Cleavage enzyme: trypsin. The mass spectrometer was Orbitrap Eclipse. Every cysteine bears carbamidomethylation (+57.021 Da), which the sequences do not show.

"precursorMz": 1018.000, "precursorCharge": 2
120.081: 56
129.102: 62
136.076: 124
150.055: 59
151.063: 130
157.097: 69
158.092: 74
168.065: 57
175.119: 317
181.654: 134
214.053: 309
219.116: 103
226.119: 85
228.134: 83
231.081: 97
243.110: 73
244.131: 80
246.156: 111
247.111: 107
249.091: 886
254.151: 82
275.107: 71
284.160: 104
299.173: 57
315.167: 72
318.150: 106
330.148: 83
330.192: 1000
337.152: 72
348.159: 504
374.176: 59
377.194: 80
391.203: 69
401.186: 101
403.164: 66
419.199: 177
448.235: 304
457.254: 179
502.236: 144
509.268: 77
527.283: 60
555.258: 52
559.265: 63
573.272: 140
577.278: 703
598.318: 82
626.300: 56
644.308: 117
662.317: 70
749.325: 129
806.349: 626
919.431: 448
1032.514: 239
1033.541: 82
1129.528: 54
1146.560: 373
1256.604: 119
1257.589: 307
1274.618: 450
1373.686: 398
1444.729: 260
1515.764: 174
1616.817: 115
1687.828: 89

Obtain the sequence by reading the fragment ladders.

For precursor m/z 1018.000 and charge 2+: neutral mass 2033.985 Da.

Reading the y ions from the C-terminus, with water plus a proton (19.018) as the start:
y1 175.119: +156.101 = R
y2 246.156: +71.037 = A
y3 377.194: +131.038 = M
y4 448.235: +71.041 = A
y5 577.278: +129.043 = E
y7 749.325: +172.047 = a gap that may be D + G (this step gives no order)
y8 806.349: +57.024 = G
y9 919.431: +113.082 = L/I
y10 1032.514: +113.083 = L/I
y11 1146.560: +114.046 = N
y12 1274.618: +128.058 = Q
y13 1373.686: +99.068 = V
y14 1444.729: +71.043 = A
y15 1515.764: +71.035 = A
y16 1616.817: +101.053 = T
From the last y ion to the intact peptide (MH+): 418.18 = a gap, left open

The b ions, taken from the N-terminus, build up from a proton (1.007):
b2 249.091: +248.084 = a gap that may be M(+15.99) + T (this step gives no order)
b3 348.159: +99.068 = V
b4 419.199: +71.040 = A
b ion 662.317: +243.118 = a gap that may be D + K, or G + W, or R + S (this step gives no order)

What the steps support is [248.084]VATAAVQNLLG[172.047]EAMAR; they leave the rest open. Leu and Ile weigh the same, so both are written L.

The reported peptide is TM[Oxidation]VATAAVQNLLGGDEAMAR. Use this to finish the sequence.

The gap of 248.084 is TM[Oxidation], calculated 248.083.
The gap of 172.047 is GD, calculated 172.048.
Whole peptide: calculated 2033.987 Da, measured 2033.985.

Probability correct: 99%
Fragment assignments: 158.092 y1-NH3, 175.119 y1, 219.116 internal-M[Oxidation]V-CO, 226.119 internal-ATA-H2O, 228.134 internal-VQ, 231.081 b2-H2O, 243.110 internal-QN, 244.131 internal-ATA, 246.156 y2, 247.111 internal-M[Oxidation]V, 249.091 b2, 284.160 b3-CH4SO, 299.173 internal-AVQ, 315.167 internal-ATAA, 318.150 internal-M[Oxidation]VA, 330.148 b3-H2O, 348.159 b3, 377.194 y3, 391.203 a4, 401.186 b4-H2O, 403.164 internal-EAMA, 419.199 b4, 448.235 y4, 502.236 b5-H2O, 527.283 b6-CH4SO, 559.265 y5-H2O, 573.272 b6-H2O, 577.278 y5, 598.318 b7-CH4SO, 644.308 b7-H2O, 662.317 b7, 749.325 y7, 806.349 y8, 919.431 y9, 1032.514 y10, 1129.528 y11-NH3, 1146.560 y11, 1256.604 y12-H2O, 1257.589 y12-NH3, 1274.618 y12, 1373.686 y13, 1444.729 y14, 1515.764 y15, 1616.817 y16, 1687.828 y17